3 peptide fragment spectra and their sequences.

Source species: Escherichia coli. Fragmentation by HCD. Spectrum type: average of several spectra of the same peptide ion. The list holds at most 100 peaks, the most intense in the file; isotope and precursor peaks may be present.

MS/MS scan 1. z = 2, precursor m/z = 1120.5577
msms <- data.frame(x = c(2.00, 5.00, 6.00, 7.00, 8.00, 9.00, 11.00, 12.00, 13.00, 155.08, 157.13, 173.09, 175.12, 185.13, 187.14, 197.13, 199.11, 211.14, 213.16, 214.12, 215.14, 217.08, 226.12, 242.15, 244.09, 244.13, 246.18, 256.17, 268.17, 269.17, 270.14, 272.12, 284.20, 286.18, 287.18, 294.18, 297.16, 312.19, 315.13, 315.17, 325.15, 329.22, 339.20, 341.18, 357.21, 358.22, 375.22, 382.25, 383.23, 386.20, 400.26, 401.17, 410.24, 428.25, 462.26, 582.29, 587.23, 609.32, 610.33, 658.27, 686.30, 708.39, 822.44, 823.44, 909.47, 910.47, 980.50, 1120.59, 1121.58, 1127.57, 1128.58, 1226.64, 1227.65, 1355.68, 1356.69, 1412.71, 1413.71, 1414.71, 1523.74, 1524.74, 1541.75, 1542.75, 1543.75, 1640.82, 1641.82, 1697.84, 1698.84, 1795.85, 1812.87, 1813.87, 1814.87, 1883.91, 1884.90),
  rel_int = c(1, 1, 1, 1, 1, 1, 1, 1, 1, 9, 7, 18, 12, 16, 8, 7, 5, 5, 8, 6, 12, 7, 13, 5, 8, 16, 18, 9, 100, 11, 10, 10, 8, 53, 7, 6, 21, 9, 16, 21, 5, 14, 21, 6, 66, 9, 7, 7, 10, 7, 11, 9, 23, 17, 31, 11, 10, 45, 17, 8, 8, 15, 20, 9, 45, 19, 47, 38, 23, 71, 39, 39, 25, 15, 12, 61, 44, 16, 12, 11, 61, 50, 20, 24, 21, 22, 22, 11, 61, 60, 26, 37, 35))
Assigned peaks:
| m/z | ion |
|---|---|
| 246.18 | y2 |
| 375.22 | y3 |
| 462.26 | y4 |
| 609.32 | y5 |
| 708.39 | y6 |
| 822.44 | y7 |
| 909.47 | y8 |
| 980.50 | y9 |
| 1127.57 | y10 |
| 1226.64 | y11 |
| 1355.68 | y12 |
| 1412.71 | y13 |
| 1541.75 | y14 |
| 1640.82 | y15 |
| 1697.84 | y16 |
| 1812.87 | y17 |
| 1883.91 | y18 |
| 173.09 | b2 |
| 286.18 | b3 |
| 357.21 | b4 |
| 428.25 | b5 |
| 1523.74 | y14-18 |
| 1795.85 | y17-17 |
| 155.08 | b2-18 |
| 268.17 | b3-18 |
| 339.20 | b4-18 |
| 410.24 | b5-18 |
| 582.29 | b7-18 |
| 329.22 | a4 |
| 400.26 | a5 |
| 157.13 | internal-LA-28 |
| 185.13 | internal-LA |
| 187.14 | internal-TL-28 |
| 197.13 | internal-TL-18 |
| 214.12 | internal-NV |
| 215.14 | internal-TL |
| 217.08 | internal-SE |
| 244.09 | internal-AN[+0.9840]G |
| 256.17 | internal-LAA |
| 272.12 | internal-N[+0.9840]GV |
| 315.13 | internal-AAN[+0.9840]G |
| 401.17 | internal-N[+0.9840]GVE |
| 269.17 | b3-18 isotope |
| 287.18 | b3 isotope |
| 358.22 | b4 isotope |
| 610.33 | y5 isotope |
| 823.44 | y7 isotope |
| 910.47 | y8 isotope |
| 1128.58 | y10 isotope |
| 1227.65 | y11 isotope |
| 1356.69 | y12 isotope |
| 1413.71 | y13 isotope |
| 1414.71 | y13 2nd isotope |
| 1524.74 | y14-18 isotope |
| 1542.75 | y14 isotope |
| 1543.75 | y14 2nd isotope |
| 1641.82 | y15 isotope |
| 1698.84 | y16 isotope |
| 1813.87 | y17 isotope |
| 1814.87 | y17 2nd isotope |
| 1884.90 | y18 isotope |
Sequence: ATLAAN[+0.9840]GVEGEVFASNVFSEVK (0.99)

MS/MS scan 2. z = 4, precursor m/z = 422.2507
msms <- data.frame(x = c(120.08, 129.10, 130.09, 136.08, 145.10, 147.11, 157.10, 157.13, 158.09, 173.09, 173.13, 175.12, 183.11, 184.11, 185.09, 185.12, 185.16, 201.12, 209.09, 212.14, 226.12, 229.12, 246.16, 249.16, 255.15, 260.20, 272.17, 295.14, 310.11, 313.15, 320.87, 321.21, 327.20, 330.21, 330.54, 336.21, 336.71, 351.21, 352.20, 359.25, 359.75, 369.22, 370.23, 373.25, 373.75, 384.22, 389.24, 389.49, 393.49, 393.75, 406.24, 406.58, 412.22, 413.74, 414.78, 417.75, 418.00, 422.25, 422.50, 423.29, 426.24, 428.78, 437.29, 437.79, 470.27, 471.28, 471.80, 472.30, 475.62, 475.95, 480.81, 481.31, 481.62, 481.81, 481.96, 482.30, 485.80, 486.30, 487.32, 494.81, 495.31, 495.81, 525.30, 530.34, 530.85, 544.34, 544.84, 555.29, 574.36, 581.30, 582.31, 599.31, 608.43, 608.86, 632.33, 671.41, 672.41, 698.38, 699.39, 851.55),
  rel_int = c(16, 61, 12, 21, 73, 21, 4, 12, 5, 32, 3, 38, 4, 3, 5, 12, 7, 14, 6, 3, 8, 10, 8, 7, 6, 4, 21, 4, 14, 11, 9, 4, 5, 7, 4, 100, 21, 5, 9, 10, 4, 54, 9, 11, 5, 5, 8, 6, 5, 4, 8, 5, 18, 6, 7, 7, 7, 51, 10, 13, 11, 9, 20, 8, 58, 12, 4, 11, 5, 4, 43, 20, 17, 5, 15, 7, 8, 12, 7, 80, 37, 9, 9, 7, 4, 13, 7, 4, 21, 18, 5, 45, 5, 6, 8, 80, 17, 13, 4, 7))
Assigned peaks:
| m/z | ion |
|---|---|
| 175.12 | y1 |
| 272.17 | y2 |
| 369.22 | y3 |
| 185.12 | y3^2 |
| 470.27 | y4 |
| 599.31 | y5 |
| 698.38 | y6 |
| 481.62 | y12^3 |
| 393.49 | y13^4 |
| 851.55 | b7 |
| 494.81 | b8^2 |
| 330.21 | b8^3 |
| 544.34 | b9^2 |
| 608.86 | b10^2 |
| 406.24 | b10^3 |
| 158.09 | y1-17 |
| 255.15 | y2-17 |
| 351.21 | y3-18 |
| 352.20 | y3-17 |
| 581.30 | y5-18 |
| 226.12 | b2-18 |
| 485.80 | b8-18^2 |
| 486.30 | b8-17^2 |
| 417.75 | precursor-18^4 |
| 418.00 | precursor-17^4 |
| 422.25 | precursor^4 |
| 330.54 | b8^3 isotope |
| 370.23 | y3 isotope |
| 393.75 | y13^4 isotope |
| 406.58 | b10^3 isotope |
| 422.50 | precursor^4 isotope |
| 471.28 | y4 isotope |
| 481.96 | y12^3 isotope |
| 482.30 | y12^3 2nd isotope |
| 495.31 | b8^2 isotope |
| 495.81 | b8^2 2nd isotope |
| 544.84 | b9^2 isotope |
| 582.31 | y5-18 isotope |
| 699.39 | y6 isotope |
Sequence: DKKRPLLHVETPPR (0.99)

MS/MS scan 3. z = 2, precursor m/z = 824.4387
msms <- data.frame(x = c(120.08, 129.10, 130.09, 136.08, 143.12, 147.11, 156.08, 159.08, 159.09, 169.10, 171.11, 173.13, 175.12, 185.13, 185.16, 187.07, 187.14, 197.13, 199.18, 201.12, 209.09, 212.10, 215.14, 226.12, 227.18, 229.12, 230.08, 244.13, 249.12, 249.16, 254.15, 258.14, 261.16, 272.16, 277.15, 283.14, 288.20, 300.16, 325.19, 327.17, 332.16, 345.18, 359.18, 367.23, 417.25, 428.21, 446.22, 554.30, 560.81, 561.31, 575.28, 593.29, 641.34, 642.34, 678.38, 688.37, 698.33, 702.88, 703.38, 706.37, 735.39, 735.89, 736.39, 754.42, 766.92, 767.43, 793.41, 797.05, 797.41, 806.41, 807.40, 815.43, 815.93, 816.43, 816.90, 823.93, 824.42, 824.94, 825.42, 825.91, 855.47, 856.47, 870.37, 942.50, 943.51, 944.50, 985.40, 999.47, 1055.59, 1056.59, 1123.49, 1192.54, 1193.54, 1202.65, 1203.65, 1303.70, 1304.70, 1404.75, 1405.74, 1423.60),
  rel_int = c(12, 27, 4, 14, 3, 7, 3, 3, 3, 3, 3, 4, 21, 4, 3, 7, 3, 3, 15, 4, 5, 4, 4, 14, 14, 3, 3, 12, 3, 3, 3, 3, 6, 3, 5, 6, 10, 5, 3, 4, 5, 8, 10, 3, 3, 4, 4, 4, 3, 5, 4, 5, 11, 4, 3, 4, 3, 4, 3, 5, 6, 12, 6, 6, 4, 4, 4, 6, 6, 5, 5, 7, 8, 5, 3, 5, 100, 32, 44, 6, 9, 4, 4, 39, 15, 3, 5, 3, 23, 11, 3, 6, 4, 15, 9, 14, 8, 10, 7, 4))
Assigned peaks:
| m/z | ion |
|---|---|
| 175.12 | y1 |
| 288.20 | y2 |
| 417.25 | y3 |
| 554.30 | y4 |
| 641.34 | y5 |
| 754.42 | y6 |
| 855.47 | y7 |
| 942.50 | y8 |
| 1055.59 | y9 |
| 1202.65 | y10 |
| 1303.70 | y11 |
| 1404.75 | y12 |
| 702.88 | y12^2 |
| 766.92 | y13^2 |
| 244.13 | b2 |
| 345.18 | b3 |
| 446.22 | b4 |
| 593.29 | b5 |
| 706.37 | b6 |
| 793.41 | b7 |
| 226.12 | b2-18 |
| 327.17 | b3-18 |
| 428.21 | b4-18 |
| 575.28 | b5-18 |
| 688.37 | b6-18 |
| 678.38 | a6 |
| 815.43 | precursor-18^2 |
| 815.93 | precursor-17^2 |
| 173.13 | internal-IS-28 |
| 187.14 | internal-TI-28 |
| 197.13 | internal-TI-18 |
| 201.12 | internal-IS |
| 215.14 | internal-TI |
| 249.12 | internal-TF |
| 261.16 | internal-FI |
| 120.08 | imm F |
| 642.34 | y5 isotope |
| 703.38 | y12^2 isotope |
| 767.43 | y13^2 isotope |
| 816.43 | precursor-17^2 isotope |
| 856.47 | y7 isotope |
| 943.51 | y8 isotope |
| 944.50 | y8 2nd isotope |
| 1056.59 | y9 isotope |
| 1203.65 | y10 isotope |
| 1304.70 | y11 isotope |
| 1405.74 | y12 isotope |
Sequence: DKTTFISTISHELR (0.99)